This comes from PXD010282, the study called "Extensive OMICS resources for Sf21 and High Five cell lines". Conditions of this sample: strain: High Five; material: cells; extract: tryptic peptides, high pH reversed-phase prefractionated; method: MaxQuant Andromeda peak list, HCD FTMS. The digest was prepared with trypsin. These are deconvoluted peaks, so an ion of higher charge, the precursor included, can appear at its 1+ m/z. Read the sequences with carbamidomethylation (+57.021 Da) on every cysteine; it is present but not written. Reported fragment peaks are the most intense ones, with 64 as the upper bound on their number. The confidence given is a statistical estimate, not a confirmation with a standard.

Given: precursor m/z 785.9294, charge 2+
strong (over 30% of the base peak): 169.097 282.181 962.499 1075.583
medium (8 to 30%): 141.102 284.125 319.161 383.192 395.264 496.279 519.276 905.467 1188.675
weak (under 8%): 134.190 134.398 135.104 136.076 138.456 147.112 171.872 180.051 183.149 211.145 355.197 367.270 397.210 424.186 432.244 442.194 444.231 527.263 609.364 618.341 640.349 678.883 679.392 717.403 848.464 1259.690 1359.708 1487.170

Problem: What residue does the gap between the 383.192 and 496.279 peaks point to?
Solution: A gap of 113.087 fits leucine or isoleucine (L/I), residue mass 113.084.

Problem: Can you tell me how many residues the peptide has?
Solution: 16 amino acid residues.

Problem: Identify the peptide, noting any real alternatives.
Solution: VDPALIGGMVVSIGDK
Probability: 99%

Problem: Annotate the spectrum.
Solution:
962.499,y10
1075.583,y11
282.181,internal-PAL
169.097,internal-PA
1188.675,y12
905.467,y9
284.125,internal-DPA
519.276,y5
383.192,b4
496.279,b5
319.161,y3
141.102,internal-PA-CO
395.264,internal-PALI
717.403,y7
618.341,y6
609.364,b6
432.244,y4
397.210,internal-DPAL
355.197,a4
678.883,y14++
848.464,y8
1259.690,y13
444.231,y9-H2O++
147.112,y1